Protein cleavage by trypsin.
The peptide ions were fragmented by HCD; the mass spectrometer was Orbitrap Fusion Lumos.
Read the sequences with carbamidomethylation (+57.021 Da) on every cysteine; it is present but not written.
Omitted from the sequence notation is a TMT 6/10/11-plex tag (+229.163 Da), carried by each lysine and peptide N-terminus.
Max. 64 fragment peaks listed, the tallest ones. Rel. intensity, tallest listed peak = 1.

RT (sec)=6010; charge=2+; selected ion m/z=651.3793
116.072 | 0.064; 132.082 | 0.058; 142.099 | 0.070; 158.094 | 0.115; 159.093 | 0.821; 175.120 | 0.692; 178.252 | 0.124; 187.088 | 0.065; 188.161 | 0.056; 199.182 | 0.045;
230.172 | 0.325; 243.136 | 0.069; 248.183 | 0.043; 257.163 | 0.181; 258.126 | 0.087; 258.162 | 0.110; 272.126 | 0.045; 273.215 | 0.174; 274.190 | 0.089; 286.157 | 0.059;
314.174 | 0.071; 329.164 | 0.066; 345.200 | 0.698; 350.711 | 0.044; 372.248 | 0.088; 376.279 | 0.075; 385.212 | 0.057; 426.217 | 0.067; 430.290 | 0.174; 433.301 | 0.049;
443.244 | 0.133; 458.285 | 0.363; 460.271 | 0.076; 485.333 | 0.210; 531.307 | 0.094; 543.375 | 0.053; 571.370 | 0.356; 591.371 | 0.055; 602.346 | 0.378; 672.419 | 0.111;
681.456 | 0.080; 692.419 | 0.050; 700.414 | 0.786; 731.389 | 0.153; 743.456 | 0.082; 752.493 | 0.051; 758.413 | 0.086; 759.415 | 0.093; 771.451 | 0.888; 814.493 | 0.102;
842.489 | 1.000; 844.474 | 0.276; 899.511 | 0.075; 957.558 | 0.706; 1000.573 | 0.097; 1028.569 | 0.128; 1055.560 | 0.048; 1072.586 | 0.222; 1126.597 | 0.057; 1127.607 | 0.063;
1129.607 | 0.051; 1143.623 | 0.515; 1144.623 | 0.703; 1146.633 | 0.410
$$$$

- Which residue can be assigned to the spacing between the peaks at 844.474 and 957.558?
  The spacing of 113.084 matches leucine or isoleucine (L/I), whose residue mass is 113.084.

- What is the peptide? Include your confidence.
  DILEAAWVR 99%

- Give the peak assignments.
  y(1)-NH3 158.094 | imm. W 159.093 | y(1) 175.120 | intact tag 230.172 | int. LE 243.136 | y(2)-NH3 257.163 | int. AW 258.126 | int. WV-CO 258.162 | int. EAA 272.126 | y(2) 274.190 | int. WV 286.157 | int. LEA 314.174 | int. AAW 329.164 | b(1) 345.200 | int. LEAA 385.212 | a(2) 430.290 | y(3)-NH3 443.244 | b(2) 458.285 | y(3) 460.271 | y(4) 531.307 | a(3) 543.375 | b(3) 571.370 | y(5) 602.346 | a(4) 672.419 | b(4) 700.414 | y(6) 731.389 | a(5) 743.456 | b(5) 771.451 | a(6) 814.493 | b(6) 842.489 | y(7) 844.474 | y(8) 957.558 | a(7) 1000.573 | b(7) 1028.569

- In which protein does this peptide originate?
  Phenylalanine--tRNA ligase alpha subunit (pheS, B8G0L8), residues 66 to 74.